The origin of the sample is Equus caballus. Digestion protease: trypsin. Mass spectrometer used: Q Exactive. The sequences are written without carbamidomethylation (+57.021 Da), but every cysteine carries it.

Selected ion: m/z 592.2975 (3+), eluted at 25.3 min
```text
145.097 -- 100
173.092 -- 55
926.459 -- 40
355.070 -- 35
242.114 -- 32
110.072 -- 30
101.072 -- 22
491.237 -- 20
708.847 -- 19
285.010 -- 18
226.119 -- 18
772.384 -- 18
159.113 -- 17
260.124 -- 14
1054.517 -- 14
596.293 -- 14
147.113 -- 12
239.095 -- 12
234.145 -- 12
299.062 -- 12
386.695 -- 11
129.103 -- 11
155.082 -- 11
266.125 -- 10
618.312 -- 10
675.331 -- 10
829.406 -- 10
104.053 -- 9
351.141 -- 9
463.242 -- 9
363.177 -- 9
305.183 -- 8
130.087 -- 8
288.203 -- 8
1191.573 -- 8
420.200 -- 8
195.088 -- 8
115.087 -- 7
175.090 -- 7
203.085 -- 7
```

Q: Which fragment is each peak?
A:
147.113	y1 +K
234.145	y2 +S
305.183	y3 +A
618.312	y6 +PTD
675.331	y7 +G
772.384	y8 +P
386.695	y8++
829.406	y9 +G
926.459	y10 +P
1054.517	y12 +GA
1191.573	y13 +H
596.293	y13++
708.847	y15++ +PQ
173.092	b2 +TA
260.124	b3 +S
129.103	y1-H2O
130.087	y1-NH3
155.082	b2-H2O
242.114	b3-H2O
145.097	a2
195.088	internal-HG
226.119	internal-PQ
266.125	internal-QH
363.177	internal-PQH
420.200	internal-PQHG
491.237	internal-PQHGA
101.072	imm(Q)
110.072	imm(H)

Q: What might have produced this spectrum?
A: TASVPQHGAPGPGPTDASK
Match confidence: 99%
Other contenders: none found